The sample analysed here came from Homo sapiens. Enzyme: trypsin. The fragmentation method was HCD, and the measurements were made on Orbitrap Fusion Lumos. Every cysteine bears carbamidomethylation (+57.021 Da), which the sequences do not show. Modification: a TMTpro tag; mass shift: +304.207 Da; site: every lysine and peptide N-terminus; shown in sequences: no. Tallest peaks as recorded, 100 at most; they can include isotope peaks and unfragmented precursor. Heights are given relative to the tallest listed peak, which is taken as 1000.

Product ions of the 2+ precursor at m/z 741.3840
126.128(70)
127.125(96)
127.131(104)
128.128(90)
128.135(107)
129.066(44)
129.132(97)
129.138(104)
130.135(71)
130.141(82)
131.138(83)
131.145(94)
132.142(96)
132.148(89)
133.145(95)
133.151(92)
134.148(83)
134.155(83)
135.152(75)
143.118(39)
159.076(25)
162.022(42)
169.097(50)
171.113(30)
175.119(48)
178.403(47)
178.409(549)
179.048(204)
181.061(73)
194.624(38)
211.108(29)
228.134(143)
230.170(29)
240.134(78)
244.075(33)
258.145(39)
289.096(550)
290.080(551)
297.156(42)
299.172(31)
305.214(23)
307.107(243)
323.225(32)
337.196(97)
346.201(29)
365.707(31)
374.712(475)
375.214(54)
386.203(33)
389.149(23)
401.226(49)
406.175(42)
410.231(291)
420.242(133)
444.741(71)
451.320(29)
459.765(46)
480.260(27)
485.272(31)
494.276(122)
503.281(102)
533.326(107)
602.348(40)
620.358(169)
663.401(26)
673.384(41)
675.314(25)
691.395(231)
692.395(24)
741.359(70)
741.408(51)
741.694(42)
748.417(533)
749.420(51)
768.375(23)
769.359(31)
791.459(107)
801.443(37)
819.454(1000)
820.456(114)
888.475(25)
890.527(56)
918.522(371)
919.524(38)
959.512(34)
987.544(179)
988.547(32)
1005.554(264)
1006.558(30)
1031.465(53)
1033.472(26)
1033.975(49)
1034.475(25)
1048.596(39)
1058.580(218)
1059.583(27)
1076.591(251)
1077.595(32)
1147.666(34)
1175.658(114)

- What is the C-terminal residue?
  Cysteine (C).

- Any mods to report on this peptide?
  Modifications to report: none.

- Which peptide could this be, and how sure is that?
  DLSAGAVSAVQC
ID confidence: 0.99

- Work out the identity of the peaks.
  126.128 (tag reporter); 127.125 (tag reporter); 127.131 (tag reporter); 128.128 (tag reporter); 128.135 (tag reporter); 129.066 (internal-AG); 129.132 (tag reporter); 129.138 (tag reporter); 130.135 (tag reporter); 130.141 (tag reporter); 131.138 (tag reporter); 131.145 (tag reporter); 132.142 (tag reporter); 132.148 (tag reporter); 133.145 (tag reporter); 133.151 (tag reporter); 134.148 (tag reporter); 134.155 (tag reporter); 135.152 (tag reporter); 143.118 (internal-AV-CO); 159.076 (internal-SA); 171.113 (internal-AV); 179.048 (y1+); 228.134 (internal-VQ); 240.134 (internal-AVS-H2O); 258.145 (internal-AVS); 289.096 (y2-H2O+); 290.080 (y2-NH3+); 299.172 (internal-AVQ); 305.214 (whole tag); 307.107 (y2+); 386.203 (internal-SAVQ); 389.149 (y3-NH3+); 406.175 (y3+); 420.242 (b1+); 533.326 (b2+); 602.348 (b3-H2O+); 620.358 (b3+); 663.401 (a4+); 673.384 (b4-H2O+); 691.395 (b4+); 692.395 (b4+ M+1); 748.417 (b5+); 749.420 (b5+ M+1); 791.459 (a6+); 801.443 (b6-H2O+); 819.454 (b6+); 820.456 (b6+ M+1); 890.527 (a7+); 918.522 (b7+); 919.524 (b7+ M+1); 987.544 (b8-H2O+); 988.547 (b8-H2O+ M+1); 1005.554 (b8+); 1006.558 (b8+ M+1); 1048.596 (a9+); 1058.580 (b9-H2O+); 1059.583 (b9-H2O+ M+1); 1076.591 (b9+); 1077.595 (b9+ M+1); 1147.666 (a10+); 1175.658 (b10+)

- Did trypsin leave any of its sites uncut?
  None.

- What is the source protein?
  Isoaspartyl peptidase/L-asparaginase (ASRGL1, Q7L266), residues 86 to 97.

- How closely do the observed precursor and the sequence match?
  Taking 741.3831 as the calculated m/z, the error equals +1.2 ppm.

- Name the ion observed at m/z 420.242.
  mz=420.242; ion=b1+; description=the first residue (D), charge 1+